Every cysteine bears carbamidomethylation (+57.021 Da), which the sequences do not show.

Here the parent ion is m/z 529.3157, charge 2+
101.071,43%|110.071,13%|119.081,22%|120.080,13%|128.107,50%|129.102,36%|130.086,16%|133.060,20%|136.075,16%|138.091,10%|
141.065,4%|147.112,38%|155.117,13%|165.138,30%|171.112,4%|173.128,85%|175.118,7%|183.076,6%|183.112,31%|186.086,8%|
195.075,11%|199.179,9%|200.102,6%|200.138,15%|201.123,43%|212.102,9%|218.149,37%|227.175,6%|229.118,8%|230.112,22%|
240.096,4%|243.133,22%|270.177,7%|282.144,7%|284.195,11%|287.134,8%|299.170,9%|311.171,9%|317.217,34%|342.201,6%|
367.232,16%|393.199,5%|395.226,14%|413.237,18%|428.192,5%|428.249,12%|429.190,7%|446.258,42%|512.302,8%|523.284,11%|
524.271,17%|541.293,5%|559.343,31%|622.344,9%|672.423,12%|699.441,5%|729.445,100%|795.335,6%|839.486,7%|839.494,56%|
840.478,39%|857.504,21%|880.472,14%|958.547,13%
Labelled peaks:
101.071	imm(Q)
129.102	y1-H2O+
130.086	y1-NH3+
147.112	y1+
171.112	internal GL
173.128	a2+
183.112	b2-H2O+
186.086	internal QG
199.179	internal LI-CO
200.138	y2-H2O+
201.123	b2+
212.102	internal TQ-H2O
218.149	y2+
227.175	internal LI
229.118	internal EV
230.112	internal TQ
243.133	internal IE
284.195	internal GLI
287.134	internal TQG
299.170	internal QGL
311.171	b3-H2O+
317.217	y3+
342.201	internal IEV
413.237	internal GLIE
428.249	y4-H2O+
446.258	y4+
559.343	y5+
672.423	y6+
729.445	y7+
839.494	y8-H2O+
840.478	b8+
857.504	y8+
958.547	y9+
Putative IDs:
#1 VTQGLIEVAK	99%
Theoretical neutral mass: 1056.6179 Da
Precursor error: -1.0 ppm
Share of listed intensity explained: 70%
Bond coverage: 9 of 9
Order not fixed by the main ion series: none

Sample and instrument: The protease here was trypsin. Measurements were performed with Q Exactive as the instrument. Fragments with a clear isotope pattern were recalculated as singly charged ions.